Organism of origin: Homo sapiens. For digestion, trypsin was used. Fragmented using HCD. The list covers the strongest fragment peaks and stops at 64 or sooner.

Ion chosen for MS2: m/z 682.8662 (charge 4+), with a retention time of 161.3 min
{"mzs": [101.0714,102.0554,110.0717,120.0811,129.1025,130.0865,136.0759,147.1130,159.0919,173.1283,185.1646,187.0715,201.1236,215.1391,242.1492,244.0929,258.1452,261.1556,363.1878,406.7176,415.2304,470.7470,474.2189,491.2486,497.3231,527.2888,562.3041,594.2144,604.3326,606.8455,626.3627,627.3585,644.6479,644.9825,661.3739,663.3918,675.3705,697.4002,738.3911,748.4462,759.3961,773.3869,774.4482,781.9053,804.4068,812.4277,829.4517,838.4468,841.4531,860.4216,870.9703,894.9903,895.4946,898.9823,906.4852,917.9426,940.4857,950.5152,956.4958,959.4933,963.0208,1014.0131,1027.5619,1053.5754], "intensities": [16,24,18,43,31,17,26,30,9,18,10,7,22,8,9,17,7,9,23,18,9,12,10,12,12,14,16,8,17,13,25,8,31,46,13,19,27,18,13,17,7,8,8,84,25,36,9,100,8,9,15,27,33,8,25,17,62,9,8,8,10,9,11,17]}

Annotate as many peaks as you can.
{"147.1130": "y1 +K", "363.1878": "y3 +SE", "491.2486": "y4 +Q", "604.3326": "y5 +L", "675.3705": "y6 +A", "804.4068": "y7 +E", "738.3911": "y13++", "781.9053": "y14++ +S", "838.4468": "y15++ +L", "894.9903": "y16++ +L", "497.3231": "b4", "626.3627": "b5 +E", "697.4002": "b6 +A", "812.4277": "b7 +D", "406.7176": "b7++", "940.4857": "b8 +Q", "470.7470": "b8++", "1053.5754": "b9 +L", "527.2888": "b9++", "870.9703": "b15++", "906.4852": "b16++ +A", "963.0208": "b17++ +L", "129.1025": "y1-H2O", "130.0865": "y1-NH3", "258.1452": "y2-H2O", "474.2189": "y4-NH3", "773.3869": "y14-NH3++", "950.5152": "y17-NH3++", "120.0811": "b2-NH3++", "173.1283": "int. LS-CO", "187.0715": "int. AD", "201.1236": "int. LS", "242.1492": "int. LQ", "244.0929": "int. DQ", "101.0714": "Q immonium", "102.0554": "E immonium", "895.4946": "y16++ iso1"}

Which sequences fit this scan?
1. VRLQEADQLLSTRTEALEALQSEK (confidence 99%)

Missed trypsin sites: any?
Missed sites: 2, after R2 and R13.

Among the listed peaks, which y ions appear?
y1, y3, y4, y5, y6, y7, y13, y14, y15 and y16.

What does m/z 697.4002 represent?
m/z 697.4002: b6, the first 6 residues (VRLQEA), charge 1+.

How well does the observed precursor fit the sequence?
The calculated m/z comes out at 682.8673, for an error of -1.7 ppm.